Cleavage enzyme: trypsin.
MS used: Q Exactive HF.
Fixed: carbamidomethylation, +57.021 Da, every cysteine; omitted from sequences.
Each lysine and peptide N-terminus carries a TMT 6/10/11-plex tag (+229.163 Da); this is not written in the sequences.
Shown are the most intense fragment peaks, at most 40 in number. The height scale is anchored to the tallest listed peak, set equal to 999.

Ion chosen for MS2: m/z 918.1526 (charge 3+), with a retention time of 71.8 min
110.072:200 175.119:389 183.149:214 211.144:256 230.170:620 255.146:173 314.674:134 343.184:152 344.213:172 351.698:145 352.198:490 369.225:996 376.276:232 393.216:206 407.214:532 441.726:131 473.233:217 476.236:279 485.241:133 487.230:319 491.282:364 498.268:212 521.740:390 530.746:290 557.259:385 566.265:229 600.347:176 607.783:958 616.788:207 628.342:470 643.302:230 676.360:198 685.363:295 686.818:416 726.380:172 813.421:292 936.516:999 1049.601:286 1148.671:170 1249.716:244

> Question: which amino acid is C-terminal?
It is arginine (R).

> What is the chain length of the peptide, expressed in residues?
23 residues long.

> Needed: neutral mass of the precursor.
Taking the proton mass 1.00728 off the m/z and then multiplying by 3 gives 2751.436 Da.

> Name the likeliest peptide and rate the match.
NFHGQCSATASLTVLPLVEEPPR, probability 0.99

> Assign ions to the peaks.
110.072	Imm-H
175.119	y(1)+
183.149	int. LP-CO
211.144	int. LP
230.170	intact tag
255.146	y(2)-NH3+
314.674	b(3)++
343.184	b(4)++
344.213	b(1)+
352.198	y(3)-NH3+
369.225	y(3)+
407.214	b(5)++
487.230	b(6)++
491.282	b(2)+
498.268	y(4)+
521.740	b(7)-H2O++
530.746	b(7)++
557.259	b(8)-H2O++
566.265	b(8)++
600.347	a(3)+
607.783	b(9)-H2O++
616.788	b(9)++
628.342	b(3)+
643.302	b(10)-H2O++
685.363	b(4)+
686.818	b(11)-H2O++
726.380	y(6)+
813.421	b(5)+
936.516	y(8)+
1049.601	y(9)+
1148.671	y(10)+
1249.716	y(11)+

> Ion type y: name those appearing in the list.
y1, y3, y4, y6, y8, y9, y10 and y11.